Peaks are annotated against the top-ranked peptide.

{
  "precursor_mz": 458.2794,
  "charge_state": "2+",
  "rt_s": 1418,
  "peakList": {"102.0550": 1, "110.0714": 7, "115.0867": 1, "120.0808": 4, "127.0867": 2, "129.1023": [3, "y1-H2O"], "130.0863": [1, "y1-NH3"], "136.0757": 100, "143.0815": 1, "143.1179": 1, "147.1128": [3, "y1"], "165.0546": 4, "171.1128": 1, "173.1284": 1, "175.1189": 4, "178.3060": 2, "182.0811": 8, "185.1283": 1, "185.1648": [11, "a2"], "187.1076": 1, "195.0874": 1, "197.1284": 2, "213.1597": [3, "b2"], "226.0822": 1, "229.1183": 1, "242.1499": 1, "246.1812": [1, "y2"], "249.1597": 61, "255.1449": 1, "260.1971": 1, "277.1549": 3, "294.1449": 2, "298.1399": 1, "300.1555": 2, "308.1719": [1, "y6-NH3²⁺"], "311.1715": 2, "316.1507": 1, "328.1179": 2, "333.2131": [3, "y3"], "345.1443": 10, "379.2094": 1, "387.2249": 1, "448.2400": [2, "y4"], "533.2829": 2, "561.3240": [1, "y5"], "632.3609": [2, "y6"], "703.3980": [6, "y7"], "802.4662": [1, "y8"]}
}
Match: IVAALDSVK - very likely, 90%
Mods: none | Elemental formula: C41H74N10O13 | Calculated monoisotopic mass: 914.5437 Da | Share of listed intensity explained: 14% | Bond coverage: 8 of 8 | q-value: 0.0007 | Neutral mass: 914.544 Da

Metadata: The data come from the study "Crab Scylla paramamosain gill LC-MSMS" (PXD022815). Sample: Scylla paramamosain. Proteolysis: trypsin. MS/MS on Orbitrap Fusion Lumos, fragmentation by HCD.